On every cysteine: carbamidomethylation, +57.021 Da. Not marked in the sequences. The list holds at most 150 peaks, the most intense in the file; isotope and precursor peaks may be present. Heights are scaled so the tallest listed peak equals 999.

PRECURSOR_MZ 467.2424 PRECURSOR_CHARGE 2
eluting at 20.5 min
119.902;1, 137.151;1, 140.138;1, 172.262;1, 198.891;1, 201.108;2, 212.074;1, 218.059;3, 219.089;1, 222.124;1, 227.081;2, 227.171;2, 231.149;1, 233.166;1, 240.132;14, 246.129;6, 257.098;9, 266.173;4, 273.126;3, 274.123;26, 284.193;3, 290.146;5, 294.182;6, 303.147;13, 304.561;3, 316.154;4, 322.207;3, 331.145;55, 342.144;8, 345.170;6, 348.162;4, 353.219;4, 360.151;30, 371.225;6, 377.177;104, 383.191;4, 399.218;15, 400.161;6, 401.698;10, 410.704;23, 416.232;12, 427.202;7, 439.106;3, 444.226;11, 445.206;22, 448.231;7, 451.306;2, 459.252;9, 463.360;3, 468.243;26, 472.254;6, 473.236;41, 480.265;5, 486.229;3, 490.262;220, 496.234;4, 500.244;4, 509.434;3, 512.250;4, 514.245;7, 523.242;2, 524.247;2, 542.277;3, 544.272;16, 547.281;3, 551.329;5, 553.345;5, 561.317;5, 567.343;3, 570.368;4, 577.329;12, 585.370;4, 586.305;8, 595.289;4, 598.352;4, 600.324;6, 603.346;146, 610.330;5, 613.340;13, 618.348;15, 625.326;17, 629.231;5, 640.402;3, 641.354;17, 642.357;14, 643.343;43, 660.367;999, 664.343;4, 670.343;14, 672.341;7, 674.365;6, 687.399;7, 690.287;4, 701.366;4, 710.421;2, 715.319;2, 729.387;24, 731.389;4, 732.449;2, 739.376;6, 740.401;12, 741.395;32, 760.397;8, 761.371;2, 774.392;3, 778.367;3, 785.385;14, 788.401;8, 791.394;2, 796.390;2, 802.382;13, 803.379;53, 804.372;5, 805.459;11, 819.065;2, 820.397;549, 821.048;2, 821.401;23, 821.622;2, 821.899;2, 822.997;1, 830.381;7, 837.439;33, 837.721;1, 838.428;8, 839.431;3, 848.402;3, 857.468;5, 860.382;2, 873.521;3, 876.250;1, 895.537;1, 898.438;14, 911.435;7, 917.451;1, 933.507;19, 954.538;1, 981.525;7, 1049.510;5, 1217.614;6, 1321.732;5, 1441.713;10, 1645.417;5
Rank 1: LCGLLSDR
Probability: 99%
Other candidates: none
Modifications: only the fixed ones
Monoisotopic mass: 932.4750 Da
Bond coverage: 6 of 7
Organism: Mus musculus
Observed mass: 932.470 Da
Order not fixed by the main ion series: D7-R8
Fragment assignments: int. CG at 218.059; a2+ at 246.129; b2+ at 274.123; y2+ at 290.146; a3+ at 303.147; b3+ at 331.145; y3-NH3+ at 360.151; y3+ at 377.177; y7-H2O++ at 401.698; y7++ at 410.704; a4+ at 416.232; b4+ at 444.226; y4-H2O+ at 472.254; y4-NH3+ at 473.236; y4+ at 490.262; y5+ at 603.346; y6-NH3+ at 643.343; y6+ at 660.367; y7-H2O+ at 802.382; y7-NH3+ at 803.379; y7+ at 820.397; y7+ isotope at 821.401

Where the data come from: In terms of species, the sample is from Mus musculus. Sample conditions: extract: BONCAT-labelled protein enrichment (DBCO beads). The protein sample was treated with trypsin for digestion. Mass spectrometer: timsTOF Pro.